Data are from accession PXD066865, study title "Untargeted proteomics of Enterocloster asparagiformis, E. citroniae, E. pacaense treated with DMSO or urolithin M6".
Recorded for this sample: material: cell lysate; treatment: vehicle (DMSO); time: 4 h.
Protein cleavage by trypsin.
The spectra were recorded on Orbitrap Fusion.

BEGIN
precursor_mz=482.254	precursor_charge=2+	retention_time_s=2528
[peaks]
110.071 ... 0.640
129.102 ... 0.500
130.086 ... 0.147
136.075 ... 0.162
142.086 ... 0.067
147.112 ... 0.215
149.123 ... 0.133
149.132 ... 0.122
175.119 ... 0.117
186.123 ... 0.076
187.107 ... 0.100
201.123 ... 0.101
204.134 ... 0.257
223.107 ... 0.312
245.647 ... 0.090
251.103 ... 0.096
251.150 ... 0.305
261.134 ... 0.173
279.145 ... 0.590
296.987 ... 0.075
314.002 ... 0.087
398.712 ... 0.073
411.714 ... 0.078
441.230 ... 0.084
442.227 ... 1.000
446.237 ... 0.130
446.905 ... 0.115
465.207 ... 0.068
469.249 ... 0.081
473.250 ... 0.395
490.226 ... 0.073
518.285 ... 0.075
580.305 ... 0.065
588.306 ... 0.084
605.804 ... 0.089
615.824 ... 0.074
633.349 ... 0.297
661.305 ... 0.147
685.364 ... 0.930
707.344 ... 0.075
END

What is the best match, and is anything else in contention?
(fo)-IHPGNNVGK (0.90)

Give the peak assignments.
{"y1+": 147.112, "y2+": 204.134, "y6+": 588.306, "y7+": 685.364, "y8++": 411.714, "b1+": 142.086, "b2+": 279.145, "b6+": 661.305, "y1-H2O+": 129.102, "y1-NH3+": 130.086, "y2-H2O+": 186.123, "y2-NH3+": 187.107, "b2-H2O+": 261.134, "a2+": 251.150, "p-H2O++": 473.250, "immonium H": 110.071}